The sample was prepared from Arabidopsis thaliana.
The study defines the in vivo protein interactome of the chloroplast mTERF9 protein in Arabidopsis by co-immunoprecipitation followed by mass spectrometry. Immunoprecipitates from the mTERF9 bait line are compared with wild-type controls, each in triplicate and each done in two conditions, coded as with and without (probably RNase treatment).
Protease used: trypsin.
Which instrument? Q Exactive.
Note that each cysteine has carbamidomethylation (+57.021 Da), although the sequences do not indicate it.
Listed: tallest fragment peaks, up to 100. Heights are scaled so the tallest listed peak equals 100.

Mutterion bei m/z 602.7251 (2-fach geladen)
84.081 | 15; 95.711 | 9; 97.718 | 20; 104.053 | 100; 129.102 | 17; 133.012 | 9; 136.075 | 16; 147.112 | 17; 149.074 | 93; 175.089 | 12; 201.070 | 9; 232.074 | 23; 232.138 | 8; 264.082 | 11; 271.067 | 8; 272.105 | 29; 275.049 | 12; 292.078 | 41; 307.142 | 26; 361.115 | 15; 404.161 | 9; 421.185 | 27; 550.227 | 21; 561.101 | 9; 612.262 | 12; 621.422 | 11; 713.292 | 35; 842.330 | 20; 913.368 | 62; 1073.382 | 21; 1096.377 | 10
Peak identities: 147.11 [y1+ +K]; 307.14 [y2+ +C]; 421.19 [y3+ +N]; 550.23 [y4+ +E]; 713.29 [y5+ +Y]; 842.33 [y6+ +E]; 913.37 [y7+ +A]; 292.08 [b2+ +MC]; 129.10 [y1-H2O+]; 404.16 [y3-NH3+]; 264.08 [a2+]; 232.07 [int CA]; 361.12 [int CAE]; 84.08 [immonium K-NH3]; 104.05 [immonium M]; 136.08 [immonium Y]
ID: MCAEYENCK, 99%
Error: -0.2 ppm
Share of listed intensity explained: 62%
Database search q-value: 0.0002
Neutral mass: 1203.436 Da
Residues the ladder does not order: M1-C2